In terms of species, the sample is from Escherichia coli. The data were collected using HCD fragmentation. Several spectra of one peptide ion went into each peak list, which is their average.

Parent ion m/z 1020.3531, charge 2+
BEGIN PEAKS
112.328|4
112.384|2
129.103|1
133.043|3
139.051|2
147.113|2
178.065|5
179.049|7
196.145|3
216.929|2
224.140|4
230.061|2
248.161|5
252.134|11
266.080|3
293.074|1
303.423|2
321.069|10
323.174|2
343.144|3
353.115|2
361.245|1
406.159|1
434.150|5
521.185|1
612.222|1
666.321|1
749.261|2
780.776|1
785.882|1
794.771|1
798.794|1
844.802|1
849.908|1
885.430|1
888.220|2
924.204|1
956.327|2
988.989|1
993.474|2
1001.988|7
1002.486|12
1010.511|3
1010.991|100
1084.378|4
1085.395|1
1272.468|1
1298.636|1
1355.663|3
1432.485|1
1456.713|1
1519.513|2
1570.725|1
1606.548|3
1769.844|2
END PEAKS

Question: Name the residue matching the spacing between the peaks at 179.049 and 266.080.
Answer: Spacing 87.031 -> serine (S), residue mass 87.032.

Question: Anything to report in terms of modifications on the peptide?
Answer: Yes. Modification(s): carbamidomethylation on C1, carbamidomethylation on C2, carbamidomethylation on C6, carbamidomethylation on C7, carbamidomethylation on C11, carbamidomethylation on C12 and carbamidomethylation on C16.

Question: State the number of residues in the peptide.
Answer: It has 16 residues.

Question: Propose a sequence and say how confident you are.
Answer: C(+57.02)C(+57.02)ISSC(+57.02)C(+57.02)RPSC(+57.02)C(+57.02)VSSC(+57.02) (near certain)

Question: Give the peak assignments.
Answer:
179.049 y1
266.080 y2
353.115 y3
612.222 y5
956.327 y8
1272.468 y10
1432.485 y11
1519.513 y12
1606.548 y13
321.069 b2
434.150 b3
521.185 b4
1084.378 b8
794.771 b12++
133.043 a1
293.074 a2
406.159 a3
1085.395 b8 isotope

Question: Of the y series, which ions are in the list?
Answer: y1, y2, y3, y5, y8, y10, y11, y12 and y13.